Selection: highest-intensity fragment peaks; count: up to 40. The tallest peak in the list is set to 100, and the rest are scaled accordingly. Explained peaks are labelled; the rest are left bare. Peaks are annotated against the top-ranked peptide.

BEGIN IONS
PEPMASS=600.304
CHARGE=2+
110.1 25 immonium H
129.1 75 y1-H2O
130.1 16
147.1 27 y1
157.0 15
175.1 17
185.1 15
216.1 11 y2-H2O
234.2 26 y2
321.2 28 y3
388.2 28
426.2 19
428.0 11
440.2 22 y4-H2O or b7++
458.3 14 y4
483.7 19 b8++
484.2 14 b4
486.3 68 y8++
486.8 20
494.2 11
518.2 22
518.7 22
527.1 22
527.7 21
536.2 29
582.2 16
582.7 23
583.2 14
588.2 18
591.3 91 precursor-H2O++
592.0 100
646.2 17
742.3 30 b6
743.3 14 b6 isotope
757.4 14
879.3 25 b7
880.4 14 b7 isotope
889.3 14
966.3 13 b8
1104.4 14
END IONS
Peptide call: VEVREEHSSK
Confidence: 0.99
Mods: none
Theoretical neutral mass: 1198.5942 Da
Share of listed intensity explained: 51%
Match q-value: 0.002
Protein's organism: Homo sapiens
Measured neutral mass: 1198.593 Da

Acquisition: Species of origin: Homo sapiens. The sample: material: cervical cytology cells (ThinPrep liquid-based sample); method: Orbitrap Fusion Lumos, DDA. The peptides come from proteins digested with trypsin. Low-resolution MS/MS; allow 0.5 m/z on fragment masses.